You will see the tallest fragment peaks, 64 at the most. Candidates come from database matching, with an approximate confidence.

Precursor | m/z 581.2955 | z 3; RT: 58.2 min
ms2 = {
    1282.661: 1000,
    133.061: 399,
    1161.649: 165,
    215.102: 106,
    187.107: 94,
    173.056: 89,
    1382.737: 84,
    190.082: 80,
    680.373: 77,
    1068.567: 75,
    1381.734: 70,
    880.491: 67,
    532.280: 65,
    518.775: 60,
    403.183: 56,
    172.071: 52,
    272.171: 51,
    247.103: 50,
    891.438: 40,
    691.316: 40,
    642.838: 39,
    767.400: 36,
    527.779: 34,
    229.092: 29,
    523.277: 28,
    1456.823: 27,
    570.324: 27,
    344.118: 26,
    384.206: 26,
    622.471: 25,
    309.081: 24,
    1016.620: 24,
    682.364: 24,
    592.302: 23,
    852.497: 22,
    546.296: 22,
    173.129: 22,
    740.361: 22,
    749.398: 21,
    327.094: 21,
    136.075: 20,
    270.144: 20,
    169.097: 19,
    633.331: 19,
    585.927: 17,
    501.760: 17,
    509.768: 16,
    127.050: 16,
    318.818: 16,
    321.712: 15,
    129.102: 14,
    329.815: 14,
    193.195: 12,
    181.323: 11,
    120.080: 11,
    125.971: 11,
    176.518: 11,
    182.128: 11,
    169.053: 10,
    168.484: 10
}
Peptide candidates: {"VDSKLHSISSIDVNGGN": "very high"}
PTMs: none | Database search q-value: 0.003 | From protein: Low-density lipoprotein receptor (LDLR, P01130) | Location: 578-594 | Species: Homo sapiens | Residues whose order the peaks leave open: V1-D2, S3-H6, I11-D12
Interpreted peaks: y1 = 133.061, y2-H2O = 172.071, y2-NH3 = 173.056, a2 = 187.107, y2 = 190.082, b2 = 215.102, y3-H2O = 229.092, y3 = 247.103, y4-NH3 = 344.118, b7 2+ = 384.206, internal SSID = 403.183, b10-H2O 2+ = 518.775, b10 2+ = 527.779, b6 = 680.373, b13-H2O 2+ = 682.364, b7-H2O = 749.398, b7 = 767.400, a8 = 852.497, b8 = 880.491, b12 = 1282.661, b13 = 1381.734, b13 iso1 = 1382.737

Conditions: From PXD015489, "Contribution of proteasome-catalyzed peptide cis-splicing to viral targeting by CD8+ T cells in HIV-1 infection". Sample: Homo sapiens. Conditions of this sample: strain: CD4.221 HLA-C*03:03 transfectant; material: B cell line cells; treatment: HIV-1 NL4-3 infection; extract: HLA class I-bound peptides (W6/32 immunoprecipitation). Prep note: protease digestion skipped. MS/MS acquired on Orbitrap Fusion Lumos.